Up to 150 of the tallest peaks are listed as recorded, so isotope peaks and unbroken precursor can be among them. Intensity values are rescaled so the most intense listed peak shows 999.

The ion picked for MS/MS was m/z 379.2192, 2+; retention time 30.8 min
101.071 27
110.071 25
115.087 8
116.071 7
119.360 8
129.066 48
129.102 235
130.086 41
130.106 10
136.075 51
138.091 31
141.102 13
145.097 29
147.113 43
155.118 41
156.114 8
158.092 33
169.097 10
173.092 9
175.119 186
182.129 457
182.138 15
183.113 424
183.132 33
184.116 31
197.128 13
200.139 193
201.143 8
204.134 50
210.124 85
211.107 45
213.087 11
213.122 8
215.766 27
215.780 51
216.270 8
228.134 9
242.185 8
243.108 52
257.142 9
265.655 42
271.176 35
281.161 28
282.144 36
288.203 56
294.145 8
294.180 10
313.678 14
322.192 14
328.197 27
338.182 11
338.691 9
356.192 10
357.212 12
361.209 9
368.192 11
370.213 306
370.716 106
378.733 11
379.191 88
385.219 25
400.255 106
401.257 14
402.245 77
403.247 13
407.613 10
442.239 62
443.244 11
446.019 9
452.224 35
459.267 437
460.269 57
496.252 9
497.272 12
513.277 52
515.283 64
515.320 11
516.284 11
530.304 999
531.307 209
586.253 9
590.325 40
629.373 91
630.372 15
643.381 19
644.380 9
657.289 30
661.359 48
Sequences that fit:
  QVAGNLR [confident, 99%]
Modifications: none
Molecular formula: C31H56N12O10
Monoisotopic mass: 756.4242 Da
Error: -0.5 ppm
Bonds covered: 6 of 6
Assignments: a1 101.071, int. AG 129.066, y1-NH3 158.092, y1 175.119, a2 200.139, a2 13C 201.143, b2-H2O 210.124, b2-NH3 211.107, b2 228.134, int. AGN 243.108, y5-NH3++ 257.142, y5++ 265.655, a3 271.176, b3-H2O 281.161, b3-NH3 282.144, y2 288.203, a4 328.197, b4-H2O 338.182, b4 356.192, precursor-H2O++ 370.213, precursor-H2O++ 13C 370.716, y3-NH3 385.219, y3 402.245, y3 13C 403.247, y4-NH3 442.239, y4-NH3 13C 443.244, b5-H2O 452.224, y4 459.267, y4 13C 460.269, y5-NH3 513.277, y5 530.304, y5 13C 531.307, y6 629.373, y6 13C 630.372

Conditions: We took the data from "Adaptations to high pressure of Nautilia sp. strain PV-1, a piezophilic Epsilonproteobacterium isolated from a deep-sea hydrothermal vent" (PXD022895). The sample is from Nautilia sp. PV-1. The sample: strain: PV-1; material: cells; genome: NZ_CP026530. The protease used was trypsin. The mass spectrometer used for acquisition was Q Exactive HF.